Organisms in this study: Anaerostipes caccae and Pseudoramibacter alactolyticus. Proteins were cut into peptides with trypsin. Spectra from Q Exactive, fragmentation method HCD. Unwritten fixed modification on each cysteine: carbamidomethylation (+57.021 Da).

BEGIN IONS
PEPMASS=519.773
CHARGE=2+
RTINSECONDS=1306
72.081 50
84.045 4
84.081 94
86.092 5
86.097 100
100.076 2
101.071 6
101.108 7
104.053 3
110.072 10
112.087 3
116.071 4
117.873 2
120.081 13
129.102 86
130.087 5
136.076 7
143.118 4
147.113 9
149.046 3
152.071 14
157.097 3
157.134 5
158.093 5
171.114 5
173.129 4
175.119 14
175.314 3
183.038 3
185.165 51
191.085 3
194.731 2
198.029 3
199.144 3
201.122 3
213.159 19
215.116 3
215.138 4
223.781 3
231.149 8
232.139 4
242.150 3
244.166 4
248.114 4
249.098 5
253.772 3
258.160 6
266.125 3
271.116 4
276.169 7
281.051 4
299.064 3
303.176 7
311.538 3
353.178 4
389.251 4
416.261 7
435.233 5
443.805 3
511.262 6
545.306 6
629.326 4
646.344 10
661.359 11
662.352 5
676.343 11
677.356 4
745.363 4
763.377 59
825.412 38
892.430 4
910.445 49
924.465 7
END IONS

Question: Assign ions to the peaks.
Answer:
mz,ion
84.045,immonium E-H2O
84.081,immonium K-NH3
86.097,immonium L/I
101.108,a1
104.053,immonium M
112.087,immonium R-NH3
120.081,immonium F
158.093,y1-NH3
175.119,y1
215.116,y2-NH3
232.139,y2
242.150,int LAG
258.160,b2-H2O
276.169,b2
303.176,y3
416.261,y4
511.262,precursor-NH3++
545.306,y5
676.343,y6
745.363,y7-H2O
763.377,y7
892.430,y8-H2O
910.445,y8

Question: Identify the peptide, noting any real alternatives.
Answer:
1. KFSMELAGR (99%)

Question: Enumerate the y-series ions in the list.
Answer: y1, y2, y3, y4, y5, y6, y7 and y8.

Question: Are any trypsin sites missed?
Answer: 1 altogether: after K1.

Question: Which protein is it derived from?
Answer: Polyribonucleotide nucleotidyltransferase (pnp, B0M9S4, Anaerostipes caccae), residues 22 to 30.